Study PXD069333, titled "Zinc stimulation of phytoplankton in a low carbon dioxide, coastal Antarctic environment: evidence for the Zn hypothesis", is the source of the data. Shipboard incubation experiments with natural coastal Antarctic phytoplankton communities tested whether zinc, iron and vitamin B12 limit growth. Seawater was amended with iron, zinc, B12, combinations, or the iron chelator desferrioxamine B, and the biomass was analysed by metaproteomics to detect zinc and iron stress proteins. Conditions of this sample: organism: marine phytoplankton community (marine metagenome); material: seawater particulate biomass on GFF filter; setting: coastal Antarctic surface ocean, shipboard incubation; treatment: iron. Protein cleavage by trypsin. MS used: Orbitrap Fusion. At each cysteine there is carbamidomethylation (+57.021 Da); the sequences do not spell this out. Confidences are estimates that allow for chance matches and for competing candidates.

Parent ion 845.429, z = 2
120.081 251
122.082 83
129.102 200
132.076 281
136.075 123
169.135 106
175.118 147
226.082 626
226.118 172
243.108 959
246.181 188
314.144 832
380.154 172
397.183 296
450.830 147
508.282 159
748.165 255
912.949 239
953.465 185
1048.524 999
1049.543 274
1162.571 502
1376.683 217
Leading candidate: NQATINPENTVFDVK [good]
PTMs: none
Molecular formula: C73H116N20O26
Calculated mass: 1688.8370 Da
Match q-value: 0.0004
Stretches of unproven order: N1-Q2, T4-I5, P7-V11, F12-D13, V14-K15
Ions assigned:
120.081 251 immonium F
122.082 83 ?
129.102 200 y1-H2O+
132.076 281 ?
136.075 123 ?
169.135 106 ?
175.118 147 ?
226.082 626 b2-NH3+
226.118 172 ?
243.108 959 b2+
246.181 188 y2+
314.144 832 b3+
380.154 172 ?
397.183 296 b4-H2O+
450.830 147 ?
508.282 159 y4+
748.165 255 ?
912.949 239 ?
953.465 185 ?
1048.524 999 y9+
1049.543 274 ?
1162.571 502 y10+
1376.683 217 y12+